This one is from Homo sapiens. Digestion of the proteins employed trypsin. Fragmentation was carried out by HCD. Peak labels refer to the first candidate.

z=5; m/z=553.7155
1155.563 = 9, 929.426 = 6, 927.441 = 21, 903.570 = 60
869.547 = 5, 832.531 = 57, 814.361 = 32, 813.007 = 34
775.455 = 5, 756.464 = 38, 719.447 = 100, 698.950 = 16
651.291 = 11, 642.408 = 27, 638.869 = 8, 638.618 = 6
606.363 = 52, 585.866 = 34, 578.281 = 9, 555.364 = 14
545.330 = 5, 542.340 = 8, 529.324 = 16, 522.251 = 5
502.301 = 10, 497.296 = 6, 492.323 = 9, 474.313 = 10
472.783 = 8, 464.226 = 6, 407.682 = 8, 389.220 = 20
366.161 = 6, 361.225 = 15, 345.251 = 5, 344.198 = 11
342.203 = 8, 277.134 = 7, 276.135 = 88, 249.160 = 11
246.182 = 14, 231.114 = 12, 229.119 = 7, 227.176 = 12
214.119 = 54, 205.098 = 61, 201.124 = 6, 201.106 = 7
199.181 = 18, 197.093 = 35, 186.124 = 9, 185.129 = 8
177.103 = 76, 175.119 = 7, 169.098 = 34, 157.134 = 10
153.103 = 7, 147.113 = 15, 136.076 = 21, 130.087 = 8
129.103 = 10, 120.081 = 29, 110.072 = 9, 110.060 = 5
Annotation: 175.119 y1; 497.296 y4; 472.783 y7++; 529.324 y8++; 585.866 y9++; 642.408 y10++; 698.950 y11++; 756.464 y12++; 813.007 y13++; 542.340 y13+++; 869.547 y14++; 214.119 b2; 197.093 b2-NH3; 186.124 a2; 342.203 int(ILD); 366.161 int(PMH); 522.251 int(PMHGV); 651.291 int(PMHGVE); 110.072 H immonium; 136.076 Y immonium
Top candidate: VNPMHGVEYILDLLLLYKRHKGR
P(correct): 0.99
Alternative assignments: none close
Calculated mass: 2763.5370 Da
Backbone bonds with an ion: 11 of 22
Organism: Homo sapiens
Neutral mass: 2763.541 Da